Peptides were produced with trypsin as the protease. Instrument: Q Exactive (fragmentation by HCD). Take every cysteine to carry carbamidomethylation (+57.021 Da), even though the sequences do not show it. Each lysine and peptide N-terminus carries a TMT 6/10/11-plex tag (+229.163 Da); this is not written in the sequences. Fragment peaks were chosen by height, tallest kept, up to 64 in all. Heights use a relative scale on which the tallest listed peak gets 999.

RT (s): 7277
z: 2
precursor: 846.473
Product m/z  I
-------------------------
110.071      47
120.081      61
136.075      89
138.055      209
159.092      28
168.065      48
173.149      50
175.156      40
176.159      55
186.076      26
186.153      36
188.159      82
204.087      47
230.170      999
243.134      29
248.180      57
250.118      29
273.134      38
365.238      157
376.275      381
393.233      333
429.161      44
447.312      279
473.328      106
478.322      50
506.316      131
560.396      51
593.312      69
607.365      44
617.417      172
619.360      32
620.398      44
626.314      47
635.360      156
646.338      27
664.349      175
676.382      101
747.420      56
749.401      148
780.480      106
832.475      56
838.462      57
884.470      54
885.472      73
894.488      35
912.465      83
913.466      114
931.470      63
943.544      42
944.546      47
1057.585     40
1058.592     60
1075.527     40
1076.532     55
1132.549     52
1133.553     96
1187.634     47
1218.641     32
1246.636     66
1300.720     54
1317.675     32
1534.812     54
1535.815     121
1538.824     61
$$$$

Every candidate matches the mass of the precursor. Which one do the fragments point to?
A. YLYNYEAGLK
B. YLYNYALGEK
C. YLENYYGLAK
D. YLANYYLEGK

It's C: YLENYYGLAK. The matched b and y ions number 5 for A, 4 for B, 14 for C and 3 for D.

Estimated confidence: secure
Fragment assignments:
| m/z | ion |
|---|---|
| 376.275 | y1 |
| 447.312 | y2 |
| 560.396 | y3 |
| 617.417 | y4 |
| 780.480 | y5 |
| 943.544 | y6 |
| 1057.585 | y7 |
| 393.233 | b1 |
| 506.316 | b2 |
| 635.360 | b3 |
| 749.401 | b4 |
| 912.465 | b5 |
| 1075.527 | b6 |
| 1132.549 | b7 |
| 365.238 | a1 |
| 478.322 | a2 |
| 607.365 | a3 |
| 884.470 | a5 |
| 136.075 | imm Y |
| 230.170 | tag ion |
| 944.546 | y6 13C |